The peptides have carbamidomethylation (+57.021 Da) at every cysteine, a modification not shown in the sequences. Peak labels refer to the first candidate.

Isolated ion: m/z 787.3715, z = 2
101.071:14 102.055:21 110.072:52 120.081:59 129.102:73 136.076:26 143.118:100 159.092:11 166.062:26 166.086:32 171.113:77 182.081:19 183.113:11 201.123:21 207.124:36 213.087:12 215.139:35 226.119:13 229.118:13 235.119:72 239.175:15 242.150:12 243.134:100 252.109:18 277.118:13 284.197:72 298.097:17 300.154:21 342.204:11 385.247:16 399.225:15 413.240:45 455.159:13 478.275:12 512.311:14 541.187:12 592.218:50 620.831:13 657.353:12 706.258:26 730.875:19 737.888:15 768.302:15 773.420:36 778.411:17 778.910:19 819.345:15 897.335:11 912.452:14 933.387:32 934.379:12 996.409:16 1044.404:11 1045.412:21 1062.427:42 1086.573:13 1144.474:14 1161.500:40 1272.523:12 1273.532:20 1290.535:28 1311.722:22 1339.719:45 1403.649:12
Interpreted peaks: 166.086 [y1], 455.159 [y3], 592.218 [y4], 706.258 [y5], 819.345 [y6], 933.387 [y7], 1062.427 [y8], 1161.500 [y9], 1290.535 [y10], 171.113 [b2], 284.197 [b3], 413.240 [b4], 512.311 [b5], 277.118 [y2-H2O], 1045.412 [y8-NH3], 1144.474 [y9-NH3], 1272.523 [y10-H2O], 143.118 [a2], 385.247 [a4], 201.123 [internal-EV-CO], 215.139 [internal-IE-CO], 229.118 [internal-EV], 243.134 [internal-IE], 252.109 [internal-NH], 298.097 [internal-HC], 342.204 [internal-IEV], 102.055 [imm. E], 110.072 [imm. H], 120.081 [imm. F]
ID: GIIEVENLNHCEF (0.99)
Error: +2.7 ppm
Bonds covered: 10 of 12
Protein match: Neuronal-specific septin-3 (SEPTIN3, Q9UH03)
Taxon: Homo sapiens

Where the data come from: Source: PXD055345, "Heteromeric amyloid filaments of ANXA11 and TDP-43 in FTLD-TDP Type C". Sample: Homo sapiens. Recorded for this sample: material: prefrontal cortex, sarkosyl-insoluble filament extract; clinical group: FTLD-TDP type C; extract: sarkosyl-insoluble, chymotrypsin digest; fraction: 3. Digest: chymotrypsin. The instrument was Q Exactive Plus, and the fragmentation method was HCD.